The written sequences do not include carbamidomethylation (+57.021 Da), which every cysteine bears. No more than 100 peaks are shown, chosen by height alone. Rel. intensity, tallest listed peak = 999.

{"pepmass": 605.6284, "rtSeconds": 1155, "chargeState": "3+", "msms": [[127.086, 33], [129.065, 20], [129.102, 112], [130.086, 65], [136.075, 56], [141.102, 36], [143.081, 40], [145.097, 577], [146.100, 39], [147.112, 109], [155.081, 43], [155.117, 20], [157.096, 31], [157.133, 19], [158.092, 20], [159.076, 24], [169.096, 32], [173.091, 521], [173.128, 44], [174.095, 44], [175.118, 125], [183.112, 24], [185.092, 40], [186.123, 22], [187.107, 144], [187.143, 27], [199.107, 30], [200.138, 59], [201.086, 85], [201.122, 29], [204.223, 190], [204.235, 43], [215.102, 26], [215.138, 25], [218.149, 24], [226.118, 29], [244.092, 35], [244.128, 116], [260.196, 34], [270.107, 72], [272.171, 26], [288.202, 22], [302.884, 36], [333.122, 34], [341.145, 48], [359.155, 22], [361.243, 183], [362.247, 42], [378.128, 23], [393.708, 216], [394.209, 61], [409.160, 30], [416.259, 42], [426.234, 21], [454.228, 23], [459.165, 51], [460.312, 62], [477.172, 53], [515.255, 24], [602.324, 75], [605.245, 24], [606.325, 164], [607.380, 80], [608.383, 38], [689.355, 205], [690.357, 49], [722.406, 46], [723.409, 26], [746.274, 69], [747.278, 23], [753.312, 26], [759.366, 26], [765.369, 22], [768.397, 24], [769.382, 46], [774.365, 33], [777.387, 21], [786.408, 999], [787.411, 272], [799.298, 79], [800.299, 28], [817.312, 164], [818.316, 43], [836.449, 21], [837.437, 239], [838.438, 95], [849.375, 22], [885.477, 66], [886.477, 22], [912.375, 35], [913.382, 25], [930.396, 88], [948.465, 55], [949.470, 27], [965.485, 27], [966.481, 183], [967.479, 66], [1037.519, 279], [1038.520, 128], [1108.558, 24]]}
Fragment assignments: 175.118 y1 +R, 288.202 y2 +L, 416.259 y3 +Q, 602.324 y5 +GE, 689.355 y6 +S, 786.408 y7 +P, 393.708 y7++, 885.477 y8 +V, 333.122 b3 +M(ox)GQ, 477.172 b5 +GS, 746.274 b8 +PGD, 817.312 b9 +A, 930.396 b10 +L, 158.092 y1-NH3, 768.397 y7-H2O, 769.382 y7-NH3, 459.165 b5-H2O, 753.312 b9-CH4SO, 799.298 b9-H2O, 244.092 int. GDA, 270.107 int. PGD, 341.145 int. PGDA, 454.228 int. PGDAL, 394.209 y7++ iso1, 690.357 y6 iso1, 747.278 b8 iso1, 787.411 y7 iso1, 800.299 b9-H2O iso1, 818.316 b9 iso1, 886.477 y8 iso1
Peptide call: M(ox)GQGSPGDALVPSGEQLR
Confidence: 0.99
Mods: oxidation on M1; Elemental formula: C74H123N23O28S; Calculated monoisotopic mass: 1813.8629 Da; Mass error: +0.3 ppm; Share of listed intensity explained: 38%; Cleavages seen: 11 of 17; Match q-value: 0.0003; Order taken from the database: M1-Q3, G4-S5, P6-D8, G14-E15

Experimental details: Species: Mus musculus. Conditions of this sample: genotype: wild type; treatment: anti-MCCA antibody pull-down. Protein digestion was performed with trypsin. Measured on Q Exactive (HCD).